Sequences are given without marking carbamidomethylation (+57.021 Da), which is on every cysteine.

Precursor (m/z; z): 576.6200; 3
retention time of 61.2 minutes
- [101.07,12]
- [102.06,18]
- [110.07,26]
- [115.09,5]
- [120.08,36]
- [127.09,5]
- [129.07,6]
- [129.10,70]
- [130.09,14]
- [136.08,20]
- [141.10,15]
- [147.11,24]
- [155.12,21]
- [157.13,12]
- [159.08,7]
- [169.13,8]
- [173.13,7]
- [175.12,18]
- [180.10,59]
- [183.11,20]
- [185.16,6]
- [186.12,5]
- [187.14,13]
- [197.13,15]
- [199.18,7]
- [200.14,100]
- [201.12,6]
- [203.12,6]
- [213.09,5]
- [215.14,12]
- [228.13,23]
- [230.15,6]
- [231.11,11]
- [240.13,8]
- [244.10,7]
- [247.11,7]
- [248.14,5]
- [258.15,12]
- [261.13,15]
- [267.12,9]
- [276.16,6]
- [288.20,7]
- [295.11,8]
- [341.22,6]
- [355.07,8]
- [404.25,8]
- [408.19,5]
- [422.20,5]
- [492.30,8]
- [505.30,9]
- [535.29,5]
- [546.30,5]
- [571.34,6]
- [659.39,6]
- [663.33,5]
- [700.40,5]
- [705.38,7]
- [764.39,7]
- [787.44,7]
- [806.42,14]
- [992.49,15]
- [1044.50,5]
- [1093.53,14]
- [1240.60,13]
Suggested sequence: NILM(ox)FTGETEATKEK
Match probability: 99%
Next best: -
Modified residues: oxidation on M4 | Formula: C74H122N18O27S | Calculated monoisotopic mass: 1726.8448 Da | Precursor mass error: -3.8 ppm | Intensity explained: 45%
Fragment ions:
a2 200.14
y1-H2O 129.10
F immonium 120.08
y1 147.11
b2 228.13
E immonium 102.06
y9 992.49
y10 1093.53
y1-NH3 130.09
y7 806.42
y11 1240.60
y2-H2O 258.15
y4 505.30
y3 404.25
y6 705.38
y2 276.16
b3 341.22
internal LM(ox)F 408.19

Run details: The biological material was derived from Homo sapiens. Recorded for this sample: material: peripheral blood mononuclear cells; treatment: untreated control; extract: nuclear proteins; method: Q Exactive LC-MS/MS. Proteolysis: trypsin. Precursors were fragmented using HCD.